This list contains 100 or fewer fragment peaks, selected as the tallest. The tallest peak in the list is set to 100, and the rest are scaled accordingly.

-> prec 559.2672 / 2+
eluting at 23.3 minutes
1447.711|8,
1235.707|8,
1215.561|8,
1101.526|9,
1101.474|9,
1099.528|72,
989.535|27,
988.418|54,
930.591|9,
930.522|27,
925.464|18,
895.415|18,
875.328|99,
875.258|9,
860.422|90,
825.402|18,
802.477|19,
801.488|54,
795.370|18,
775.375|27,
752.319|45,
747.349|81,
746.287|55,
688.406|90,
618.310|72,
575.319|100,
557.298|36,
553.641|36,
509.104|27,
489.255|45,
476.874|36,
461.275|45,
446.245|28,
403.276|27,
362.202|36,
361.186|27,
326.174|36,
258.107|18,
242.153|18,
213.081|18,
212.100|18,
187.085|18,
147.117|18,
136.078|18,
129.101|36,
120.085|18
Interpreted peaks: 489.255: y(3)+ +QWR, 747.349: y(5)+ +EE, 860.422: y(6)+ +I, 258.107: b(2)+ +QE
Proposed sequence: QEIEEQWR
Probability: 0.95
Chemical formula: C48H72N14O17 | Cleavages seen: 3 of 7 | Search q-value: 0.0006 | Observed mass: 1116.520 Da | Residues the ladder does not order: Q1-E2, Q6-R8
Likely interfering peptide: RGQC[Carbamidomethyl]DEELINVTNK, 3+, precursor 559.27. Ions: 362.202: y(3)+, 746.287: b(6)+, 875.328: b(7)+, 930.522: y(8)+, 988.418: b(8)+

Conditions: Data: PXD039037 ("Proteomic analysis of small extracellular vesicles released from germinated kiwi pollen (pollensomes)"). Sample source (organism): Actinidia chinensis. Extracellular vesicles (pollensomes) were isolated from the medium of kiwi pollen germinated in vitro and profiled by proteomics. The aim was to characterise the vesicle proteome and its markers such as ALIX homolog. Experimental condition: material: extracellular vesicles from pollen; treatment: germinated pollen; medium: germination medium (10% sucrose, boric acid, calcium nitrate). The proteins were cleaved with trypsin. Spectrometer: TripleTOF 6600.